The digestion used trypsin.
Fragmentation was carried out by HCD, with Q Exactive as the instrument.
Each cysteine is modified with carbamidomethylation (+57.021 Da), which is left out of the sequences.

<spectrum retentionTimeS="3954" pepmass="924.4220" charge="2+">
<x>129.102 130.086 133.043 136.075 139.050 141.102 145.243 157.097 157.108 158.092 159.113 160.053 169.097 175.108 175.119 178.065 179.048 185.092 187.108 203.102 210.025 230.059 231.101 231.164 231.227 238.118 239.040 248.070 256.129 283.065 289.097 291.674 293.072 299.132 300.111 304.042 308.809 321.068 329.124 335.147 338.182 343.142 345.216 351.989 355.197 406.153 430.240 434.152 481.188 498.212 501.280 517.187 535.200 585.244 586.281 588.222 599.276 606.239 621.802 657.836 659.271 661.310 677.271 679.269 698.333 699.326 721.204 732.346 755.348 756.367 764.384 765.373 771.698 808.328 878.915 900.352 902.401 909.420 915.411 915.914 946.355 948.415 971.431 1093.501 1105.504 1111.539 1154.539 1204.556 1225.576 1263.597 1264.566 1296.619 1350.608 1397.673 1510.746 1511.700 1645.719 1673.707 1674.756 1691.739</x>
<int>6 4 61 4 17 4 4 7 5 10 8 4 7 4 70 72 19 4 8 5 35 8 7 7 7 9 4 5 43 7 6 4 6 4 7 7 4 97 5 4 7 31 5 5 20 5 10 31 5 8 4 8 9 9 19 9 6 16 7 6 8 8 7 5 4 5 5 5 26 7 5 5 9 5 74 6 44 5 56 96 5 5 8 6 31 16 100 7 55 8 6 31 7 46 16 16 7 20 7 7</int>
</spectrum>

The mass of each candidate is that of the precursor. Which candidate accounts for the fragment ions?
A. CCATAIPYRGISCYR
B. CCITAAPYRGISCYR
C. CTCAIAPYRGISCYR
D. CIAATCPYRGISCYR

B (CCITAAPYRGISCYR). Ion matches (b and y): 14 for A, 18 for B, 14 for C and 12 for D.

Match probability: 99%
Fragment annotation:
- y9-17, 1154.539
- b2, 321.068
- precursor-17^2+, 915.914
- y1, 175.119
- a1, 133.043
- precursor-18^2+, 915.411
- y10-17, 1225.576
- y12-17, 1397.673
- b3, 434.152
- y11-17, 1296.619
- y6, 755.348
- b14, 1673.707
- y9^2+, 586.281
- b5, 606.239
- y13-17, 1510.746
- y1-17, 158.092
- b4, 535.200
- b5-18, 588.222
- y4, 585.244
- b11, 1263.597
- b4-18, 517.187
- y3, 498.212
- int SC-18, 230.059
- b6-18, 659.271
- y10^2+, 621.802
- b6, 677.271
- b12, 1350.608
- y2, 338.182
- int AP, 169.097
- a14, 1645.719
- b9, 1093.501
- a2, 293.072
- y13^2+, 764.384
- y12-17^2+, 699.326
- y3-17, 481.188
- y1-18, 157.108
- a3, 406.153
- int SC, 248.070
- y5, 698.333
- int AP-28, 141.102
- imm Y, 136.075